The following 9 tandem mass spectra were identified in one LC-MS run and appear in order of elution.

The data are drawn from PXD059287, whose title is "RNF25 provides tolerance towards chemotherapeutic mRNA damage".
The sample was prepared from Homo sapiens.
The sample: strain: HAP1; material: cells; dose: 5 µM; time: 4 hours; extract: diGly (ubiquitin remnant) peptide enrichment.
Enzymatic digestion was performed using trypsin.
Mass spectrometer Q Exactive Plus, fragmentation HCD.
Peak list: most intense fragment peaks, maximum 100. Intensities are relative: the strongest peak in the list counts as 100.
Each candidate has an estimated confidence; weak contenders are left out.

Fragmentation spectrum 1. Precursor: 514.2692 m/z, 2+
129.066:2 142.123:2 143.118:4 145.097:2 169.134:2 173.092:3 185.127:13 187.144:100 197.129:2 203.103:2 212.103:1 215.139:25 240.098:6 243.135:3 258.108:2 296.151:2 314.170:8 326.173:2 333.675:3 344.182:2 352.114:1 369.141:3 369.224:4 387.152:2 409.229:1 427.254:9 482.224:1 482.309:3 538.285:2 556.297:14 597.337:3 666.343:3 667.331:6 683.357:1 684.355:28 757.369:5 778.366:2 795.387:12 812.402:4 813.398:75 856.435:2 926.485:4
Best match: TLEQEIER[+10.0083], firm
Annotated peaks: 185.13 y1 | 187.14 a2 | 197.13 b2-H2O | 215.14 b2 | 240.10 EQ-H2O internal | 243.14 LE internal | 258.11 EQ internal | 314.17 y2 | 326.17 b3-H2O | 333.68 y5-H2O 2+ | 344.18 b3 | 369.14 EQE-H2O internal | 387.15 EQE internal | 427.25 y3 | 538.29 y4-H2O | 556.30 y4 | 666.34 y5-H2O | 667.33 y5-NH3 | 684.36 y5 | 795.39 y6-H2O | 813.40 y6 | 926.49 y7

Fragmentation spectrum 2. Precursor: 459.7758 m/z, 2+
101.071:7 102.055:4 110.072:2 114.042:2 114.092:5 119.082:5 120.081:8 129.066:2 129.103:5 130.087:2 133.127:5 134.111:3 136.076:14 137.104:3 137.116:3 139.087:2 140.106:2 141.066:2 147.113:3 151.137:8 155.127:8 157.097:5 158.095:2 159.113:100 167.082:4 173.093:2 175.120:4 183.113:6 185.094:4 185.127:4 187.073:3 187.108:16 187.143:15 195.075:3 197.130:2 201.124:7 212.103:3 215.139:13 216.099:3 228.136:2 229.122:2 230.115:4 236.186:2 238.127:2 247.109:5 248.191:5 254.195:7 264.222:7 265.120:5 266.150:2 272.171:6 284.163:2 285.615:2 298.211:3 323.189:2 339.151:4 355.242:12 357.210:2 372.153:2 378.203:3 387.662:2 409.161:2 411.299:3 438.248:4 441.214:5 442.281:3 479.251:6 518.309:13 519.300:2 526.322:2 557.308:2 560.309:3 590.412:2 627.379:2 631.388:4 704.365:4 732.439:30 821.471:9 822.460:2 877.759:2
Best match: SVTLYTVK[+8.0142], firm
Annotated peaks: 136.08 imm Y | 137.12 y1-H2O | 155.13 y1 | 159.11 a2 | 183.11 VT-H2O internal | 187.11 b2 | 187.14 TL-CO internal | 197.13 TL-H2O internal | 201.12 VT internal | 215.14 TL internal | 236.19 y2-H2O | 247.11 YT-H2O internal | 254.20 y2 | 265.12 YT internal | 355.24 y3 | 378.20 TLY internal | 479.25 TLYT internal | 518.31 y4 | 631.39 y5 | 732.44 y6

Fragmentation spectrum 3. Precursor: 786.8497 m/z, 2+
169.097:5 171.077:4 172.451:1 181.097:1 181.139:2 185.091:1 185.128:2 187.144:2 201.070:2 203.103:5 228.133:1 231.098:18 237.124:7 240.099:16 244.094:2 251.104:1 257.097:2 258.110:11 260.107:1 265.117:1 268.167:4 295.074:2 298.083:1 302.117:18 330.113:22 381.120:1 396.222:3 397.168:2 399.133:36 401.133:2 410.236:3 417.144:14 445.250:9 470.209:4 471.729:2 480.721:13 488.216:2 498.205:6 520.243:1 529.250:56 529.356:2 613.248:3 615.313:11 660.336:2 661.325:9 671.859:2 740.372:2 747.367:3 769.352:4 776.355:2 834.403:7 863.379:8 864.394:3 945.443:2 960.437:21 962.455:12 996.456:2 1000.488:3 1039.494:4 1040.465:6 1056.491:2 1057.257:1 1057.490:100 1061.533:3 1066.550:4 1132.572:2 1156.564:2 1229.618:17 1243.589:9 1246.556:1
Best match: TC[+125.0477]SVPPSDTDTYR[+6.0201], good
Annotated peaks: 181.14 y1 | 185.09 PS internal | 237.12 TY-CO internal | 265.12 TY internal | 302.12 a2 | 330.11 b2 | 399.13 b3-H2O | 417.14 b3 | 445.25 y3 | 480.72 y8 2+ | 498.21 b4-H2O | 520.24 y9-H2O 2+ | 529.25 y9 2+ | 613.25 PPSDTD internal | 661.33 y5 | 776.36 y6 | 863.38 y7 | 960.44 y8 | 1040.47 y9-NH3 | 1057.49 y9 | 1156.56 y10 | 1243.59 y11

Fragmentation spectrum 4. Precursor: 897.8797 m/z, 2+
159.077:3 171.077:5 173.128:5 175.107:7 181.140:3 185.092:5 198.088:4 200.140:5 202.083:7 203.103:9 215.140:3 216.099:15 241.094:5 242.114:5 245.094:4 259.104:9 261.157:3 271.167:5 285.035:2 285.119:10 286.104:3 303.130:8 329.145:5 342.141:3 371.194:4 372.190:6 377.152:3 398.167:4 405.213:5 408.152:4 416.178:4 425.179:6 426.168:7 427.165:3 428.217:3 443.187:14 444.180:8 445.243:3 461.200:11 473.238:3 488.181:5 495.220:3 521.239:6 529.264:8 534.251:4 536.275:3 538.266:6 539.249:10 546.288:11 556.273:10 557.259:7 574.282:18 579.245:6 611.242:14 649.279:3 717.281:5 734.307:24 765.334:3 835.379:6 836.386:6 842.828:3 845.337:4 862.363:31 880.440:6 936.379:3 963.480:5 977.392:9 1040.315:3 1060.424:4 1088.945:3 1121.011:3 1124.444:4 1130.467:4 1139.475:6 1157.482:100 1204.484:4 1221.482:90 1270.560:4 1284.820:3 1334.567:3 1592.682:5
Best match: TTGSNIPM[+15.9949]DQPC[+125.0477]C[+125.0477]R[+6.0201], good
Annotated peaks: 159.08 TG internal | 175.11 a2 | 181.14 y1 | 185.09 b2-H2O | 202.08 SN internal | 203.10 b2 | 241.09 GSN-H2O internal | 242.11 b3-H2O | 245.09 PM[+15.9949] internal | 259.10 GSN internal | 329.15 b4-H2O | 372.19 GSNI internal | 443.19 b5-H2O | 444.18 b5-NH3 | 461.20 b5 | 488.18 PM[+15.9949]DQ internal | 546.29 a6 | 556.27 b6-H2O | 557.26 b6-NH3 | 574.28 b6 | 579.25 y8-CH4SO 2+ | 611.24 y8 2+ | 717.28 y4-NH3 | 734.31 y4 | 845.34 y5-NH3 | 862.36 y5 | 977.39 y6 | 1060.42 y7-CH4SO | 1124.44 y7 | 1157.48 y8-CH4SO | 1221.48 y8 | 1270.56 y9-CH4SO | 1334.57 y9 | 1592.68 y12

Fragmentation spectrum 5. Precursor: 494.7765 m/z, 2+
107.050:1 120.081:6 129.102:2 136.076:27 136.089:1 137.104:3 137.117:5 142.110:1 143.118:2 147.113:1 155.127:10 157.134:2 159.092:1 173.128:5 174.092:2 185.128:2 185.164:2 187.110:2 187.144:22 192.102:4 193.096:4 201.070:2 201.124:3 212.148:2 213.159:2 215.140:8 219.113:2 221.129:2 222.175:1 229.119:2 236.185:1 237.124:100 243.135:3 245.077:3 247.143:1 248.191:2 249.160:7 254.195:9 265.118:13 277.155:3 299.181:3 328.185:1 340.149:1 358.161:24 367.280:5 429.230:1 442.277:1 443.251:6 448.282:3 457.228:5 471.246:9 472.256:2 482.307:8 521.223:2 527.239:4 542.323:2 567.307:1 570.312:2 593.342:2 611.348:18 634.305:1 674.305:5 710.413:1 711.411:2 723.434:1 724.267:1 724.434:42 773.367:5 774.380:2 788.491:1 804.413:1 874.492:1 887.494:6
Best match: TYIEDLVK[+8.0142], firm
Annotated peaks: 136.08 imm Y | 137.12 y1-H2O | 155.13 y1 | 185.16 LV-CO internal | 201.12 DL-CO internal | 213.16 LV internal | 215.14 IE-CO internal | 229.12 DL internal | 236.19 y2-H2O | 237.12 a2 | 243.14 IE internal | 245.08 ED internal | 249.16 YI-CO internal | 254.20 y2 | 265.12 b2 | 277.16 YI internal | 328.19 DLV internal | 340.15 IED-H2O internal | 358.16 IED internal | 367.28 y3 | 457.23 EDLV internal | 471.25 IEDL internal | 482.31 y4 | 521.22 YIED internal | 593.34 y5-H2O | 611.35 y5 | 724.43 y6 | 887.49 y7

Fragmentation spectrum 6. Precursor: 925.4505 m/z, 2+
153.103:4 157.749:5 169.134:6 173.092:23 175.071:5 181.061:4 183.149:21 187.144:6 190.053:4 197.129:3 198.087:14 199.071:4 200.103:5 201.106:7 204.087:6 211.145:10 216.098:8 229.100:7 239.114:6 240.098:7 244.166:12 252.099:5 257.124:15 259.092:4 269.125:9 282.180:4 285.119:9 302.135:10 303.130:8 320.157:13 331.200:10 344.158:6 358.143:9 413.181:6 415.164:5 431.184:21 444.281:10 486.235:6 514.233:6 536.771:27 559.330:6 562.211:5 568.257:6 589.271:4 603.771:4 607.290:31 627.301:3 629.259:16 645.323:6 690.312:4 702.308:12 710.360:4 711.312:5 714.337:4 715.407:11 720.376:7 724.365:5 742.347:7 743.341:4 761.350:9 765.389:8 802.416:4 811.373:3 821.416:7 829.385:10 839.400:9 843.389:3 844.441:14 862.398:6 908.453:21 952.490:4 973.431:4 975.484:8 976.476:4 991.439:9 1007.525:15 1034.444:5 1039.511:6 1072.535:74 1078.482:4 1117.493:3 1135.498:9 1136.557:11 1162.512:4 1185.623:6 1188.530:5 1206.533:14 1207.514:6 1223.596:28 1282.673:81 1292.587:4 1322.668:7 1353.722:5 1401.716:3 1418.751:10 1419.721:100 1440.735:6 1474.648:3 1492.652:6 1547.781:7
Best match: SSQQPVSEVSTIPC[+125.0477]PR[+10.0083], good
Annotated peaks: 175.07 b2 | 282.18 y2 | 285.12 b3-H2O | 303.13 b3 | 344.16 SQQ internal | 413.18 b4-H2O | 431.18 b4 | 607.29 y4 | 627.30 b6 | 710.36 y12 2+ | 714.34 b7 | 720.38 y5 | 765.39 y13-H2O 2+ | 821.42 y6 | 843.39 b8 | 908.45 y7 | 1007.53 y8 | 1136.56 y9 | 1223.60 y10 | 1322.67 y11 | 1401.72 y12-H2O | 1419.72 y12 | 1547.78 y13

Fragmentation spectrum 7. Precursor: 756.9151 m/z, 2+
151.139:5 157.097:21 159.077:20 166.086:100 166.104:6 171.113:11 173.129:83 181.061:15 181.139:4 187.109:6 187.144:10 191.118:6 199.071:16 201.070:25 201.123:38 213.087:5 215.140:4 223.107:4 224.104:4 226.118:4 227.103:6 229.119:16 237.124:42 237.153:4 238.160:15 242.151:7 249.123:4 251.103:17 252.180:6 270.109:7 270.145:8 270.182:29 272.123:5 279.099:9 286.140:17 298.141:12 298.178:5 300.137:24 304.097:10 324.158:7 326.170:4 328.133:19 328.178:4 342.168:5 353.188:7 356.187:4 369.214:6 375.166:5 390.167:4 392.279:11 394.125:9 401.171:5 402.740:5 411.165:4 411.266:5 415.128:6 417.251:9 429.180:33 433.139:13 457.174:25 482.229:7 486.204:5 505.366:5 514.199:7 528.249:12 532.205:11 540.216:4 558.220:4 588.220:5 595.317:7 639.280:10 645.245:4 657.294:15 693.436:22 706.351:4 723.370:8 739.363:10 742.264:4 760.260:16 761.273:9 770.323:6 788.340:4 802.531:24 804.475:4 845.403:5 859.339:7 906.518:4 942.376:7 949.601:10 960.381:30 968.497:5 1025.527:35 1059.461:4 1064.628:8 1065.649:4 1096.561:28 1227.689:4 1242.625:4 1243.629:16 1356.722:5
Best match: GIDYDFPSLILQK[+4.0251], good
Annotated peaks: 151.14 y1 | 171.11 b2 | 286.14 b3 | 392.28 y3 | 505.37 y4 | 802.53 y7 | 949.60 y8 | 1064.63 y9 | 1227.69 y10

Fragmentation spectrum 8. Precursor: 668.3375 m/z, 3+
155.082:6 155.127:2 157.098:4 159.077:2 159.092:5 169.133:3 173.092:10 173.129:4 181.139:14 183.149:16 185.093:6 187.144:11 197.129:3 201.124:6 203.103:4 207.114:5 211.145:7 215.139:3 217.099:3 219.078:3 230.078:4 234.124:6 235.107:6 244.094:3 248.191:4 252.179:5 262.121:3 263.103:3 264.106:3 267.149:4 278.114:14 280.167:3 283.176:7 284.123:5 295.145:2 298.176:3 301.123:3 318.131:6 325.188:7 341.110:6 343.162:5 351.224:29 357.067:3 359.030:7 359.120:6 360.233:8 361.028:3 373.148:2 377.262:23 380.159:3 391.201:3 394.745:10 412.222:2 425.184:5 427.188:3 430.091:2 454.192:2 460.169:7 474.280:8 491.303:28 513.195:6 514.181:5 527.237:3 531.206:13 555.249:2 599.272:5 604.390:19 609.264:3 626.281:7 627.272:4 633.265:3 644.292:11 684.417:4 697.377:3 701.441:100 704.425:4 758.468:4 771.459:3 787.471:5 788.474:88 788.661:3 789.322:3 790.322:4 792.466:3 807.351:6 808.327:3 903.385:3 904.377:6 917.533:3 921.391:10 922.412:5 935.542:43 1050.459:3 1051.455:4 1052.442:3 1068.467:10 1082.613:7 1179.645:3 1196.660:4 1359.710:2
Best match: ATENDIYNFFSPLNPVR[+6.0201], firm
Annotated peaks: 155.08 b2-H2O | 157.10 SP-CO internal | 169.13 PV-CO internal | 173.09 b2 | 181.14 y1 | 183.15 PL-CO internal | 185.09 SP internal | 197.13 PV internal | 207.11 FS-CO internal | 211.15 PL internal | 217.10 FS-H2O internal | 230.08 ND internal | 234.12 NF-CO internal | 235.11 FS internal | 244.09 EN internal | 262.12 NF internal | 267.15 FF-CO internal | 278.11 YN internal | 280.17 SPL-H2O internal | 284.12 b3-H2O | 295.15 FF internal | 298.18 SPL internal | 325.19 PLN internal | 341.11 END-H2O internal | 343.16 NDI internal | 351.22 y6 2+ | 359.12 END internal | 360.23 y3-NH3 | 377.26 y3 | 391.20 IYN internal | 394.75 y7 2+ | 412.22 SPLN internal | 425.18 YNF internal | 460.17 TEND internal | 474.28 y4-NH3 | 491.30 y4 | 513.20 b5-H2O | 514.18 b5-NH3 | 531.21 b5 | 604.39 y5 | 626.28 b6-H2O | 644.29 b6 | 684.42 y6-NH3 | 701.44 y6 | 788.47 y7 | 790.32 b7-NH3 | 807.35 b7 | 903.39 b8-H2O | 904.38 b8-NH3 | 917.53 y8-H2O | 921.39 b8 | 935.54 y8 | 1050.46 b9-H2O | 1068.47 b9 | 1082.61 y9 | 1196.66 y10 | 1359.71 y11

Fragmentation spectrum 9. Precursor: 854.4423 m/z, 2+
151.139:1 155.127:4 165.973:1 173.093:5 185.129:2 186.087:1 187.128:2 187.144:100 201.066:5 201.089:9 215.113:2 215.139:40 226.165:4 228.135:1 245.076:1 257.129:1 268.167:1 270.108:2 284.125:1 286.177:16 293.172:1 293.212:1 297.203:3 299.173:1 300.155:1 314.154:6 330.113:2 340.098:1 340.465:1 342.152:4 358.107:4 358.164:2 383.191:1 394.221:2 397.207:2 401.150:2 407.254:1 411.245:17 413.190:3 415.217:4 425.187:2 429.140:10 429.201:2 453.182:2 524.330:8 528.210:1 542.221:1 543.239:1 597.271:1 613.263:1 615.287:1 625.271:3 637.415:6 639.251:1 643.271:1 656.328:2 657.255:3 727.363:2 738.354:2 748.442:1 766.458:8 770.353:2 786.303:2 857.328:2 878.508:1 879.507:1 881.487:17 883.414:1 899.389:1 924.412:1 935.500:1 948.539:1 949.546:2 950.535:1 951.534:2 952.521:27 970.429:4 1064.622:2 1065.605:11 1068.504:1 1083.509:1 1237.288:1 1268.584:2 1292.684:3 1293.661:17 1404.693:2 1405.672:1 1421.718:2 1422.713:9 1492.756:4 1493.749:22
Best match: TIAEC[+125.0477]LADELINAAK[+8.0142], good
Annotated peaks: 155.13 y1 | 173.09 AE-CO internal | 185.13 IA internal | 186.09 NA internal | 187.14 a2 | 201.09 AE internal | 215.14 b2 | 226.17 y2 | 228.14 IN internal | 245.08 DE internal | 268.17 b3-H2O | 286.18 b3 | 297.20 y3 | 299.17 INA internal | 300.16 LAD internal | 314.15 C[+125.0477]L-CO internal | 330.11 EC[+125.0477]-CO internal | 340.10 EC[+125.0477]-H2O internal | 342.15 C[+125.0477]L internal | 358.11 EC[+125.0477] internal | 358.16 DEL internal | 394.22 y4-NH3 | 397.21 b4-H2O | 411.25 y4 | 413.19 C[+125.0477]LA internal | 415.22 b4 | 429.20 LADE internal | 524.33 y5 | 615.29 a5 | 625.27 b5-H2O | 637.42 y6 | 643.27 b5 | 738.35 b6-H2O | 748.44 y7-H2O | 766.46 y7 | 881.49 y8 | 924.41 b8-H2O | 935.50 y9-NH3 | 952.52 y9 | 1065.61 y10 | 1293.66 y11 | 1404.69 y12-H2O | 1405.67 y12-NH3 | 1422.71 y12 | 1493.75 y13